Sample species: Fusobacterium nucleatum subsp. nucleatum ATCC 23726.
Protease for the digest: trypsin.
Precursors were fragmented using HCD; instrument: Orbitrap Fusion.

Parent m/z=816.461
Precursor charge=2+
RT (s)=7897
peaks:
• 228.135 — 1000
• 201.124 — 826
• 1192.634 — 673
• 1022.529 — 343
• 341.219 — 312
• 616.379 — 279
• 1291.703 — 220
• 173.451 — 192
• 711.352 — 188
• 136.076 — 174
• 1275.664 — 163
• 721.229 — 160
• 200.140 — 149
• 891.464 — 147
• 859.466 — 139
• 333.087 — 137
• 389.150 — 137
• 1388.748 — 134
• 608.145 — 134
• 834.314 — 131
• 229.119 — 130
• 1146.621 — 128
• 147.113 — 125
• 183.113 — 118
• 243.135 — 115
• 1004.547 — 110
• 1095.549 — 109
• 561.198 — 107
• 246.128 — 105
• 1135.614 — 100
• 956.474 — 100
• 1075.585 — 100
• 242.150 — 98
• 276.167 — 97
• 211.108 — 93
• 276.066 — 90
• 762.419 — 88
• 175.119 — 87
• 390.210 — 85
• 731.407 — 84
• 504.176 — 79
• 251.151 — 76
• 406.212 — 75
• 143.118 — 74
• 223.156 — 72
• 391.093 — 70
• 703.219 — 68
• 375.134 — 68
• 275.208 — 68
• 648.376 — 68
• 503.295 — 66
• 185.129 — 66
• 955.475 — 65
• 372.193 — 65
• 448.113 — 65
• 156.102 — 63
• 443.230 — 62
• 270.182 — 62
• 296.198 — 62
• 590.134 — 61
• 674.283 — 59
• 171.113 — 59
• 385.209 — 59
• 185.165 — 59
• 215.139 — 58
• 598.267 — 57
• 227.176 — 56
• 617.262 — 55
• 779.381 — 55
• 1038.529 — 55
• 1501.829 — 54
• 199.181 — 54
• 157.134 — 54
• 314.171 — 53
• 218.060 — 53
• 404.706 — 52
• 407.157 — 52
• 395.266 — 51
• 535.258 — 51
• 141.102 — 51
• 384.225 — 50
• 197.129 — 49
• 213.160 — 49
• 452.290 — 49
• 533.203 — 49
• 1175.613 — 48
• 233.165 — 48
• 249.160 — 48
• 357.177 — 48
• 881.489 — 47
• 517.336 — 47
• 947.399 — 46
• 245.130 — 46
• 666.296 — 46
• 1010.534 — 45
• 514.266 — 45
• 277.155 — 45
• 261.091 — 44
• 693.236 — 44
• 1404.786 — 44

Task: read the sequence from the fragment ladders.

The precursor's neutral mass is 1630.907 Da, given m/z 816.461 and charge 2+.

For the y series, read from the C-terminus and start from water plus a proton (19.018):
y1 175.119: +156.101 = R
y2 276.167: +101.048 = T
y3 390.210: +114.043 = N
y4 503.295: +113.085 = L/I
y5 616.379: +113.084 = L/I
y6 731.407: +115.028 = D
y7 859.466: +128.059 = Q
y8 1022.529: +163.063 = Y
y9 1135.614: +113.085 = L/I
y10 1192.634: +57.020 = G
y11 1291.703: +99.069 = V
y12 1404.786: +113.083 = L/I
From the last y ion up to MH+: 227.13 = a gap that fits A + R, or L/I + N, or Q + V (order open)

b series | from N-terminus | start H+ (1.007):
b2 228.135: +227.128 = a gap that fits A + R, or L/I + N, or Q + V (order open)
b3 341.219: +113.084 = L/I

These singly charged ions give only part of the sequence: [227.128]LVGLYQDLLNTR. I and L are not distinguished.

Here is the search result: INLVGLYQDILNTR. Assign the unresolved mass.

IN accounts for the 227.128 gap (calc. 227.127).
Whole peptide: calculated 1630.904 Da, measured 1630.907.

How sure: 99%
Assignments: imm Y = 136.076; y1 = 175.119; a2 = 200.140; b2-NH3 = 211.108; b2 = 228.135; int. LVG = 270.182; y2 = 276.167; b3 = 341.219; int. QDI = 357.177; int. NLVG = 384.225; y3 = 390.210; int. YQD = 407.157; y4 = 503.295; y5 = 616.379; y6 = 731.407; y7 = 859.466; y8 = 1022.529; y9 = 1135.614; y10-NH3 = 1175.613; y10 = 1192.634; y11 = 1291.703; y12 = 1404.786